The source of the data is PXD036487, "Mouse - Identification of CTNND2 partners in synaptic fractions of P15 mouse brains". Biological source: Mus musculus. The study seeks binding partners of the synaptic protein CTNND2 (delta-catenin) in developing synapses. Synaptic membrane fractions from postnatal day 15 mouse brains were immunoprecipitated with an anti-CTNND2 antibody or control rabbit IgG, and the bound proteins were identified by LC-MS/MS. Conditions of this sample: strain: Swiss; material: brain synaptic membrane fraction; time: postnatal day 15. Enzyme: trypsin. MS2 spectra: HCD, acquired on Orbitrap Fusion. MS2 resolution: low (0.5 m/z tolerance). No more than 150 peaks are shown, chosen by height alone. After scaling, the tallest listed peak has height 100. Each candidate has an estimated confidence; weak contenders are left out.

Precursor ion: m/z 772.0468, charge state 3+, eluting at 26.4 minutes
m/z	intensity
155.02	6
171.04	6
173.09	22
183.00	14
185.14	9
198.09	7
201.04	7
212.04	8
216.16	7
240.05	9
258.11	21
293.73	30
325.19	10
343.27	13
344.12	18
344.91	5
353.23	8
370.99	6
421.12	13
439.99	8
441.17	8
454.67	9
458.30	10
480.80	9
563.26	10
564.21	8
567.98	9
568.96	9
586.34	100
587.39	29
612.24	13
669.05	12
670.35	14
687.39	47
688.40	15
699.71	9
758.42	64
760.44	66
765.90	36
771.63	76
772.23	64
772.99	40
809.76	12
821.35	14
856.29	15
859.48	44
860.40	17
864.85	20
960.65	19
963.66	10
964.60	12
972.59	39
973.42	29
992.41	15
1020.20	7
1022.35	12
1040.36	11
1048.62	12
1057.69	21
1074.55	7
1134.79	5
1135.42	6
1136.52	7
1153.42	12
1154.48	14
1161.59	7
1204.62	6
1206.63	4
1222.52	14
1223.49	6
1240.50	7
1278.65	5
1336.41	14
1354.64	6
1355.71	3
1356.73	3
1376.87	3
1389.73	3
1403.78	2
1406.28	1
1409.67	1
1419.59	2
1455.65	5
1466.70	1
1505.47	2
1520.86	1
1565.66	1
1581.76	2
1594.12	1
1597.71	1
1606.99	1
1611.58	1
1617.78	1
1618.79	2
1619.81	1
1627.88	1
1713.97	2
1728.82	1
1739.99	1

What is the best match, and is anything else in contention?
1. EAGLSQSHDDLSNTTATPSVRK - 99%

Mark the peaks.
173.09 -> a2 | 183.00 -> b2-H2O | 201.04 -> b2 | 240.05 -> b3-H2O | 258.11 -> b3 | 293.73 -> y5^2+ or b6^2+ | 343.27 -> a4 | 344.12 -> y6^2+ | 353.23 -> b4-H2O | 458.30 -> b5 | 480.80 -> y9^2+ | 586.34 -> y5 | 587.39 -> y5 M+1 | 612.24 -> b12-NH3^2+ or b12-H2O^2+ | 670.35 -> y6-NH3 | 687.39 -> y6 | 688.40 -> y6 M+1 | 758.42 -> y7 | 765.90 -> parent-H2O^3+ | 821.35 -> y15^2+ | 859.48 -> y8 | 860.40 -> y8 M+1 | 864.85 -> b17^2+ or y16^2+ | 960.65 -> y9 | 963.66 -> y18-H2O^2+ | 972.59 -> y18^2+ | 1020.20 -> y19-H2O^2+ | 1022.35 -> b10-H2O | 1040.36 -> b10 | 1048.62 -> y20-H2O^2+ | 1057.69 -> y20^2+ | 1074.55 -> y10 | 1135.42 -> b11-H2O | 1136.52 -> b11-NH3 | 1153.42 -> b11 | 1161.59 -> y11 | 1222.52 -> b12-H2O | 1240.50 -> b12 | 1354.64 -> b13 | 1355.71 -> b13 M+1 | 1389.73 -> y13 | 1455.65 -> b14

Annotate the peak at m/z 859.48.
Ion y8 is the peak at m/z 859.48: the last 8 residues (TATPSVRK), charge 1+.

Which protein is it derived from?
Phospholipid transfer protein C2CD2L (C2cd2l, Q80X80), residues 656 to 677 (shared; other genes: 1).

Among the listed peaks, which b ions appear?
b2, b3, b5, b10, b11, b12, b13 and b14.

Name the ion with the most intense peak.
The peak at m/z 586.34 is y5: the last 5 residues (PSVRK), charge 1+.